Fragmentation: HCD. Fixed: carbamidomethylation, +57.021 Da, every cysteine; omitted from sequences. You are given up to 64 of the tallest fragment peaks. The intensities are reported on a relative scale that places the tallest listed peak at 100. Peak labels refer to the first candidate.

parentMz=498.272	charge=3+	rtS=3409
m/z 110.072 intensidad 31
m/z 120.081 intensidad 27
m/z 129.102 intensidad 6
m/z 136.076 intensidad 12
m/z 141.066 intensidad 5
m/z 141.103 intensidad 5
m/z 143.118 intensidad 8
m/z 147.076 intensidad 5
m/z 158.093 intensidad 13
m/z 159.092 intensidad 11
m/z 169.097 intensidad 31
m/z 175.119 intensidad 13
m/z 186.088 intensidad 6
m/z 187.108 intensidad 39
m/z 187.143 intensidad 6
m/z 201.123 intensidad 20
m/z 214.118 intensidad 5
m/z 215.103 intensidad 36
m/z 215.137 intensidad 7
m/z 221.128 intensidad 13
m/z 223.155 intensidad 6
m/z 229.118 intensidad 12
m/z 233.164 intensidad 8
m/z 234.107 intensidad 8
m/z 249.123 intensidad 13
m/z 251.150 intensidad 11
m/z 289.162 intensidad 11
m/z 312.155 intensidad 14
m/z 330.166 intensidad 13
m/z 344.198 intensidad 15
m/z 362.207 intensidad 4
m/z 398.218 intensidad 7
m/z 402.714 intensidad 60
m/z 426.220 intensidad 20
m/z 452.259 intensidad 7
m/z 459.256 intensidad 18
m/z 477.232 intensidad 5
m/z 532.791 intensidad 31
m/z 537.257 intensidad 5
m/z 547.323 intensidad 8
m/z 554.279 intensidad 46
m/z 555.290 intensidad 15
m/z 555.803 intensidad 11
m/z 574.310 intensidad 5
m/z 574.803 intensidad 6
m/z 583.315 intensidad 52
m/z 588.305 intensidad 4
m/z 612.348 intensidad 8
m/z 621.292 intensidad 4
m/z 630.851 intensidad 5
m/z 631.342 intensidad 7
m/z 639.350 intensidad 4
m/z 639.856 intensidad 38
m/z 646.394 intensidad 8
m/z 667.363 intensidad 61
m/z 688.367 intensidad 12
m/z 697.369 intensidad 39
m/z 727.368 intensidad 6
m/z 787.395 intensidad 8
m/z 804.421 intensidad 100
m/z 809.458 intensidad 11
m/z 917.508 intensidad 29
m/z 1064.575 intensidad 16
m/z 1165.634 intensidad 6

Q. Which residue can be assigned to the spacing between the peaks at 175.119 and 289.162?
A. The spacing of 114.043 matches asparagine (N), whose residue mass is 114.043.

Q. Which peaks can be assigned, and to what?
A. 175.12 [y(1)] | 289.16 [y(2)] | 426.22 [y(3)] | 554.28 [y(4)] | 667.36 [y(5)] | 804.42 [y(6)] | 402.71 [y(6)++] | 917.51 [y(7)] | 459.26 [y(7)++] | 1064.58 [y(8)] | 532.79 [y(8)++] | 583.32 [y(9)++] | 639.86 [y(10)++] | 697.37 [y(11)++] | 215.10 [b(2)] | 158.09 [y(1)-NH3] | 537.26 [y(4)-NH3] | 787.40 [y(6)-NH3] | 574.31 [y(9)-H2O++] | 574.80 [y(9)-NH3++] | 630.85 [y(10)-H2O++] | 631.34 [y(10)-NH3++] | 688.37 [y(11)-H2O++] | 187.11 [a(2)] | 187.14 [int. LT-CO] | 201.12 [int. N(+0.98)L-CO] | 215.14 [int. LT] | 221.13 [int. TF-CO] | 223.16 [int. IH-CO] | 229.12 [int. N(+0.98)L] | 249.12 [int. TF] | 251.15 [int. IH] | 312.16 [int. N(+0.98)LT-H2O] | 330.17 [int. N(+0.98)LT] | 344.20 [int. LTF-H2O] | 362.21 [int. LTF] | 398.22 [int. FIH] | 477.23 [int. N(+0.98)LTF] | 110.07 [imm(H)] | 120.08 [imm(F)]

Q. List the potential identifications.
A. VN(+0.98)LTFIHLQHNR (confidence 99%)

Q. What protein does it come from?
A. Lumican (LUM, P51884), residues 159 to 170.